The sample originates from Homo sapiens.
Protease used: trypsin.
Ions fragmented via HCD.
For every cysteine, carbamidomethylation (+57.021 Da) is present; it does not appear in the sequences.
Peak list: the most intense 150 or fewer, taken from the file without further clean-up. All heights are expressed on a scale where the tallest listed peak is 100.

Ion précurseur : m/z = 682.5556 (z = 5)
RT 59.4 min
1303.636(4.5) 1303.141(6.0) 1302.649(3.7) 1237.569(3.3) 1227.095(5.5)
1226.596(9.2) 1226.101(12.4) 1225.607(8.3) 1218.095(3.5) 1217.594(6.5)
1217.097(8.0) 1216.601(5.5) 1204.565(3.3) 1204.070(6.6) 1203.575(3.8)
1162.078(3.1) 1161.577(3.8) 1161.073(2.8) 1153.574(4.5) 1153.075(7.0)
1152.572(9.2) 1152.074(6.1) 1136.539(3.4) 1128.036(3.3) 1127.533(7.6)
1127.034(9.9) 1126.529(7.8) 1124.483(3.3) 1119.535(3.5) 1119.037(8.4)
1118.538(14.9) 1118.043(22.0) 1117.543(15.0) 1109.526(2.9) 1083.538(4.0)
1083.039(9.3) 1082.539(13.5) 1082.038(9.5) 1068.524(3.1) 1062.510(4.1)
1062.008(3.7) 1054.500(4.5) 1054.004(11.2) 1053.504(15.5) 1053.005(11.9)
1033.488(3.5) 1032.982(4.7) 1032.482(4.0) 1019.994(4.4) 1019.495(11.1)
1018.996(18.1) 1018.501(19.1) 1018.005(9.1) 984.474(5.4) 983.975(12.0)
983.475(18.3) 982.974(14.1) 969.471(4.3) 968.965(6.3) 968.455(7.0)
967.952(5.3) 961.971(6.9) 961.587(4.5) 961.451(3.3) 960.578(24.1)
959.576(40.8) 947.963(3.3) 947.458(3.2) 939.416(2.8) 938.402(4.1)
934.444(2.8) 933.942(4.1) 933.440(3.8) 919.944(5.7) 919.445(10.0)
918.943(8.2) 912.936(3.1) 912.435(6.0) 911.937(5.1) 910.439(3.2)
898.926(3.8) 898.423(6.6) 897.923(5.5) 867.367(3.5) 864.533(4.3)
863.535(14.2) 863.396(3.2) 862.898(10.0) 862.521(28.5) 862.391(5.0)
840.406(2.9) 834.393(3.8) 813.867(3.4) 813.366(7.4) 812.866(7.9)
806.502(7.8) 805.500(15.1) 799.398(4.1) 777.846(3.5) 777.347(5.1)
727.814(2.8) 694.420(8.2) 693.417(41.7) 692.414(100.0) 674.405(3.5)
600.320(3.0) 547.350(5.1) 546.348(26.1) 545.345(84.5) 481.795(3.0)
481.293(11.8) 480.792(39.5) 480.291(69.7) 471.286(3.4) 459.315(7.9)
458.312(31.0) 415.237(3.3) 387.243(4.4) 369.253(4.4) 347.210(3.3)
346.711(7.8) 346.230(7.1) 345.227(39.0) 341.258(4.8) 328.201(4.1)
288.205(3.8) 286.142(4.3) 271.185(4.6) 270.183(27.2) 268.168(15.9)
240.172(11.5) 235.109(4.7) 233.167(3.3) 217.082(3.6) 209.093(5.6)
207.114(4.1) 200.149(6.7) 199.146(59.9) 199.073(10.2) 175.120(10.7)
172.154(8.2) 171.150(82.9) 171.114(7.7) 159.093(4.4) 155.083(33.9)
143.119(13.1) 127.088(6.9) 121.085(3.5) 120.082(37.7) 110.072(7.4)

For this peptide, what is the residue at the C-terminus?
Arginine, R.

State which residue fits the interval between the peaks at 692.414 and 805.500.
The spacing comes out at 113.086. That corresponds to leucine or isoleucine (L/I), residue mass 113.084.

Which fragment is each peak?
175.120 y1 +R; 288.205 y2 +L; 345.227 y3 +G; 458.312 y4 +L; 545.345 y5 +S; 692.414 y6 +F; 346.711 y6++; 805.500 y7 +L; 862.521 y8 +G; 959.576 y9 +P; 480.291 y9++; 199.146 b2 +VV; 270.183 b3 +A; 369.253 b4 +V; 1136.539 b12; 911.937 b17++; 1018.005 b19++ +VL; 1082.038 b20++ +Q; 1161.073 b22++ +AS; 1225.607 b23++ +E; 1302.649 b25++ +PG; 328.201 y3-NH3; 674.405 y6-H2O; 471.286 y9-H2O++; 834.393 b16-H2O++; 1152.074 b22-H2O++; 1216.601 b23-H2O++; 171.150 a2; 341.258 a4; 127.088 int PG-CO; 143.119 int VA-CO; 155.083 int PG; 171.114 int VA; 199.073 int SE-H2O; 207.114 int FS-CO; 217.082 int SE; 235.109 int FS; 268.168 int PGL; 286.142 int AVD; 415.237 int PGLF; 110.072 imm. H; 120.082 imm. F; 159.093 imm. W; 121.085 imm. F isotope; 172.154 a2 isotope; 200.149 b2 isotope; 271.185 b3 isotope; 346.230 y3 isotope; 347.210 y6++ isotope; 459.315 y4 isotope; 480.792 y9++ isotope; 481.293 y9++ 2nd isotope; 481.795 y9++ 3rd isotope; 546.348 y5 isotope; 547.350 y5 2nd isotope; 693.417 y6 isotope; 694.420 y6 2nd isotope; 806.502 y7 isotope; 912.435 b17++ isotope; 912.936 b17++ 2nd isotope; 960.578 y9 isotope; 961.587 y9 2nd isotope; 1018.501 b19++ isotope; 1018.996 b19++ 2nd isotope; 1019.495 b19++ 3rd isotope; 1082.539 b20++ isotope; 1083.039 b20++ 2nd isotope; 1083.538 b20++ 3rd isotope; 1152.572 b22-H2O++ isotope; 1153.075 b22-H2O++ 2nd isotope; 1153.574 b22-H2O++ 3rd isotope; 1161.577 b22++ isotope; 1162.078 b22++ 2nd isotope; 1217.097 b23-H2O++ isotope; 1217.594 b23-H2O++ 2nd isotope; 1218.095 b23-H2O++ 3rd isotope; 1226.101 b23++ isotope; 1226.596 b23++ 2nd isotope; 1227.095 b23++ 3rd isotope; 1303.141 b25++ isotope; 1303.636 b25++ 2nd isotope

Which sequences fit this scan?
1) VVAVDADSGHNAWLSYHVLQASEPGLFSLGLR, probability 99%

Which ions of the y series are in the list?
y1, y2, y3, y4, y5, y6, y7, y8 and y9.

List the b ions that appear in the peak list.
b2, b3, b4, b12, b17, b19, b20, b22, b23 and b25.